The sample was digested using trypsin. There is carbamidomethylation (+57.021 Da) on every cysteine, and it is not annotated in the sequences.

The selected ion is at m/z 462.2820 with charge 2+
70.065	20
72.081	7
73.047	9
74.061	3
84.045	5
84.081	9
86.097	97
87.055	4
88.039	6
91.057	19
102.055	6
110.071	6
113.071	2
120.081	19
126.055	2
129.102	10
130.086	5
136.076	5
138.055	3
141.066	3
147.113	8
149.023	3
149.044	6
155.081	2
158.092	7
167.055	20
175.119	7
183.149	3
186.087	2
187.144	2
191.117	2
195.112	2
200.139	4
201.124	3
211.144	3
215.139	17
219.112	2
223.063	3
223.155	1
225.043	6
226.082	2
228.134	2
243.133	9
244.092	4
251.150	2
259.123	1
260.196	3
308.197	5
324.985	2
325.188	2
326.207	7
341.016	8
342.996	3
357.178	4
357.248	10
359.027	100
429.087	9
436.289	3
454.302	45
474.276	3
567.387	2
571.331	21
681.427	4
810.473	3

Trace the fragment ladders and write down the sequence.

Precursor m/z 462.2820 at 2+ works out to 922.549 Da neutral mass.

The y ions, taken from the C-terminus, build up from water plus a proton (19.018):
y1 147.113: +128.095 = K
y2 260.196: +113.083 = L/I
y3 357.248: +97.052 = P
y4 454.302: +97.054 = P
y5 567.387: +113.085 = L/I
y6 681.427: +114.040 = N
y7 810.473: +129.046 = E
From: last y ion; to: whole peptide (MH+); difference: 113.08 = L/I

b ladder, starting at 1.007 for a proton, read from the N-terminus:
b2 243.133: +242.126 = perhaps E + L/I, or K + N (order unknown)
b3 357.178: +114.045 = N

We match the spectrum to IENLPPIK, calculated mass 922.549 Da. The masses do not tell L from I, so that choice is not read from the ladders.

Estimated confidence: 99%
What each peak is:
- 86.097: imm. L/I
- 454.302: y4
- 70.065: imm. P
- 215.139: a2
- 129.102: y1-18
- 357.248: y3
- 84.081: imm. K-17
- 243.133: b2
- 147.113: y1
- 102.055: imm. E
- 308.197: int(LPP)
- 130.086: y1-17
- 84.045: imm. E-18
- 87.055: imm. N
- 357.178: b3
- 681.427: y6
- 810.473: y7
- 436.289: y4-18
- 260.196: y2
- 567.387: y5
- 325.188: int(NLP)